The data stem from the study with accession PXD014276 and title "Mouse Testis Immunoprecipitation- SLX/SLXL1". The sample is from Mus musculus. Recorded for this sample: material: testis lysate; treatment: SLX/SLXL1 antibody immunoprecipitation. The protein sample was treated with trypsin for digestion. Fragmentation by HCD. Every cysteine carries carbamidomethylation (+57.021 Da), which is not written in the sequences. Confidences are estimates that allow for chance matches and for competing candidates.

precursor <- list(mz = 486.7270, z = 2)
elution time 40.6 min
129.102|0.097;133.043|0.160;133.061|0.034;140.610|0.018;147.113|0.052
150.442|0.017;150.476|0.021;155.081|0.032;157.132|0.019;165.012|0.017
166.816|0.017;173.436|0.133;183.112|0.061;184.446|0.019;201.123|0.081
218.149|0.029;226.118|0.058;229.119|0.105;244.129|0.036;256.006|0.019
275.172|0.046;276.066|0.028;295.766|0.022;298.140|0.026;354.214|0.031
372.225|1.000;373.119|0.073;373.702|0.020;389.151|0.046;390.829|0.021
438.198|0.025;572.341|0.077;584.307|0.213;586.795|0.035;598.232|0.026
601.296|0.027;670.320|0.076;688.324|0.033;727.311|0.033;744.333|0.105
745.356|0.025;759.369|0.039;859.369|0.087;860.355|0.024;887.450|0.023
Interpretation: LDCPDPGAK (almost certain, 99%)
Mods: only the fixed ones
Precursor mass error: +1.2 ppm
Intensity explained: 73%
Bonds covered: 8 of 8
Protein: RAB6-interacting golgin (Gorab, Q8BRM2)
Protein positions: 352-360
Measured neutral mass: 971.439 Da
Interpreted peaks:
147.113	y_1
218.149	y_2
275.172	y_3
372.225	y_4
244.129	y_5²⁺
584.307	y_6
744.333	y_7
859.369	y_8
229.119	b_2
389.151	b_3
129.102	y_1-H2O
354.214	y_4-H2O
727.311	y_7-NH3
201.123	a_2
155.081	internal PG
226.118	internal PGA
276.066	internal DC
373.119	internal DCP
438.198	internal PDPGA
133.043	imm(C(cam))